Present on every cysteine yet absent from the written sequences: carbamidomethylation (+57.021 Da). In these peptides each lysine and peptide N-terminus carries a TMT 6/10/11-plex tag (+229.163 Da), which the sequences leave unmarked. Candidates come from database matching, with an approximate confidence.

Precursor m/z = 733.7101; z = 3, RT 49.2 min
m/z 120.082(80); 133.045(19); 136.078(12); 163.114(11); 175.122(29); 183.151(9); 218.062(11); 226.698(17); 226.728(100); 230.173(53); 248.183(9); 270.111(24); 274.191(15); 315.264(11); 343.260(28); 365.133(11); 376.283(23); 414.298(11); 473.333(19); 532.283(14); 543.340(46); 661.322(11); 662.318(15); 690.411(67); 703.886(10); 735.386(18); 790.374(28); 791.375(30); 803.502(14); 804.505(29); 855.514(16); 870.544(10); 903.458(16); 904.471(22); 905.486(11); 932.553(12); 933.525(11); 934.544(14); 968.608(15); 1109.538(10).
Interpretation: IAEFLECGFIEEEEVR [0.99]
Modified residues: only the fixed ones; Elemental formula: C95[13C]4H152N21[15N]O32S; Explained intensity: 52%; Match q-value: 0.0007; Neutral mass: 2198.108 Da; Order not shown by the fragments: C7-F9
Fragment annotation:
m/z 120.082: imm(F)
m/z 133.045: imm(C(cam))
m/z 175.122: y1
m/z 218.062: int(CG)
m/z 230.173: intact tag
m/z 274.191: y2
m/z 315.264: a1
m/z 343.260: b1
m/z 365.133: int(CGF)
m/z 414.298: b2
m/z 532.283: y4
m/z 543.340: b3
m/z 661.322: y5
m/z 690.411: b4
m/z 790.374: y6
m/z 803.502: b5
m/z 903.458: y7
m/z 932.553: b6

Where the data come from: Material from Arabidopsis thaliana was analysed. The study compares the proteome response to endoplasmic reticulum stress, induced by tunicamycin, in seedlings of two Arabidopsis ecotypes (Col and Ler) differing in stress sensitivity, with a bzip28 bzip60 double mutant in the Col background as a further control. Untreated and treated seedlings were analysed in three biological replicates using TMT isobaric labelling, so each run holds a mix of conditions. Conditions of this sample: material: whole seedlings. Cleaved with trypsin. Fragmentation by HCD; spectra measured on Q Exactive.